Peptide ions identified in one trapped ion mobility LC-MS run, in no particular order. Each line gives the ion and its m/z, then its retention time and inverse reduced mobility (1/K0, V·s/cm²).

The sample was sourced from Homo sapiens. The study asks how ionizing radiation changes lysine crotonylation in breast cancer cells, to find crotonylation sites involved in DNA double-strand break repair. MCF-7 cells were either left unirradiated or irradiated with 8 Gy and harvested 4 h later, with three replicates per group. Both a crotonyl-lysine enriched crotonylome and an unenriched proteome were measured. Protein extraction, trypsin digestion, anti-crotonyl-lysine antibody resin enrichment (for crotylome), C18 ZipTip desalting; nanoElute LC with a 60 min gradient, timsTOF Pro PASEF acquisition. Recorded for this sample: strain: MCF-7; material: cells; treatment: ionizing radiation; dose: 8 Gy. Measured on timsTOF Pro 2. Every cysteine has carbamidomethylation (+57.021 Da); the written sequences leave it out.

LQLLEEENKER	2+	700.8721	15.6	1.028
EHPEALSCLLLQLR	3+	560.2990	62.9	0.806
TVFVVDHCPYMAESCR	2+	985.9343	32.1	1.174
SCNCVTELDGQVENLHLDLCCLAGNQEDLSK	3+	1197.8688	71.4	1.135
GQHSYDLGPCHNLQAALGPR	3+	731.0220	28.2	0.919
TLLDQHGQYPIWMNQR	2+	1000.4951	46.7	1.171
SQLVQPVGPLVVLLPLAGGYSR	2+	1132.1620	86.8	1.268
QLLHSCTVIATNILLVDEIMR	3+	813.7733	79.5	0.973
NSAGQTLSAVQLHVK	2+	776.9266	24.4	1.111
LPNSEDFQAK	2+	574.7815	14.0	0.868
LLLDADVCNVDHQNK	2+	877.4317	30.4	1.169
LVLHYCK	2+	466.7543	8.3	0.852
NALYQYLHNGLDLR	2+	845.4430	54.0	1.168
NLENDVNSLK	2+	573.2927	21.1	0.912
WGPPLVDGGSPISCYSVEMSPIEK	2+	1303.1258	74.2	1.308
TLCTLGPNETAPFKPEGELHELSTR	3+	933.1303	44.6	1.037
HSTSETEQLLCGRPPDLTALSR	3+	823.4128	43.8	0.990
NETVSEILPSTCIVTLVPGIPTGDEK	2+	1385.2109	80.3	1.346
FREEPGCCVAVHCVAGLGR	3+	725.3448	24.8	0.973
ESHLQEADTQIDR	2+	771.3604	8.8	1.027
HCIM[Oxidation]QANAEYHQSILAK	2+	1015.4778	11.4	1.155
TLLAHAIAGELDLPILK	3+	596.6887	76.0	0.869
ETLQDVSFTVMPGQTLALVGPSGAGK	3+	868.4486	77.1	0.986
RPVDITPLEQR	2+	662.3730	18.6	0.976
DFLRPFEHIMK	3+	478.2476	48.6	0.794
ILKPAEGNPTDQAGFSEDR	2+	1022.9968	20.4	1.163
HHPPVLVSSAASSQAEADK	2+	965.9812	8.4	1.173
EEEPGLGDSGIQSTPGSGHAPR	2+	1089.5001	17.8	1.171
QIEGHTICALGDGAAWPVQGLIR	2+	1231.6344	65.0	1.310
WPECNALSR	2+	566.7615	21.7	0.876
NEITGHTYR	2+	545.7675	3.8	0.883
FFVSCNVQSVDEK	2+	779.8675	31.9	1.027
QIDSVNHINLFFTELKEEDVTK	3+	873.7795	62.3	1.084
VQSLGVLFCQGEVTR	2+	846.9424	51.5	1.085
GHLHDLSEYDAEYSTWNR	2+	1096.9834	31.2	1.209
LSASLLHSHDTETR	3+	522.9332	9.0	0.830
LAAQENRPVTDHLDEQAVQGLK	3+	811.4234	25.8	1.013
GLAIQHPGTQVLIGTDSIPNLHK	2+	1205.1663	47.0	1.352
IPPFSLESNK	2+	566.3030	34.5	0.864
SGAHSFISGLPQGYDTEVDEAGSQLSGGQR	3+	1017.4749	51.7	1.037